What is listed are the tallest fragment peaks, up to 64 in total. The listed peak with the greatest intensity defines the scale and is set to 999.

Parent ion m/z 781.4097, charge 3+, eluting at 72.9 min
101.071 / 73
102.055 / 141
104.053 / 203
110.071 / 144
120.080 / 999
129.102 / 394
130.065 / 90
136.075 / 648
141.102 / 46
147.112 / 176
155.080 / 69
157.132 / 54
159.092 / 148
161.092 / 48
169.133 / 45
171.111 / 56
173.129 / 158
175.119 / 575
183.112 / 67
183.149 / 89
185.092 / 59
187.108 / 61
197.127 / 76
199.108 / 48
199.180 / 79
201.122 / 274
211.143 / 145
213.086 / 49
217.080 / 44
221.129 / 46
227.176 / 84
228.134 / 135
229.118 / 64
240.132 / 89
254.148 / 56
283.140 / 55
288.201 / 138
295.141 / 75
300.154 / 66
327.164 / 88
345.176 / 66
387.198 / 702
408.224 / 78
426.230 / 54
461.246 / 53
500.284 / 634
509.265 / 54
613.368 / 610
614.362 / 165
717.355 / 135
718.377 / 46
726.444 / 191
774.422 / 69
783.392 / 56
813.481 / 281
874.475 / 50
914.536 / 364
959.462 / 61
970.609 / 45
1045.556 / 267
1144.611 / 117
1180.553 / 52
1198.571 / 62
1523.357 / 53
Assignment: GSLSVTFTNYGAVMTSLLLPDR
P(correct): 99%
Precursor error: +3.6 ppm; Matched intensity: 70%; Bonds covered: 11 of 21; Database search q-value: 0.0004; Measured neutral mass: 2341.207 Da; Stretches of unproven order: G1-S4, V5-N9, Y10-A12, P20-D21
Peak annotations:
120.08,Imm-F
387.20,y3
136.08,Imm-Y
500.28,y4
613.37,y5
175.12,y1
914.54,y8
813.48,y7
201.12,internal SL
1045.56,y9
104.05,Imm-M
726.44,y6
173.13,internal SL-CO
211.14,internal LP
228.13,internal GAV
183.15,internal LP-CO
240.13,b3-H2O
327.16,b4-H2O
227.18,internal LL
199.18,internal LL-CO
183.11,internal SL-H2O
345.18,b4
1198.57,b12
187.11,internal SV
185.09,internal PD-CO
171.11,internal AV
426.23,b5-H2O
1180.55,b12-H2O
213.09,internal PD
718.38,y13(2+)

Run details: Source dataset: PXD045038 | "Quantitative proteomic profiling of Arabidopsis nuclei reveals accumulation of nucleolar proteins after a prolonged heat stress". Sample organism: Arabidopsis thaliana. Recorded for this sample: strain: Col-0; material: seedling nuclei; time: 15-day-old seedlings; medium: MS medium with 1% sucrose; extract: nuclear protein extract. Protease: trypsin. Acquired on Q Exactive Plus.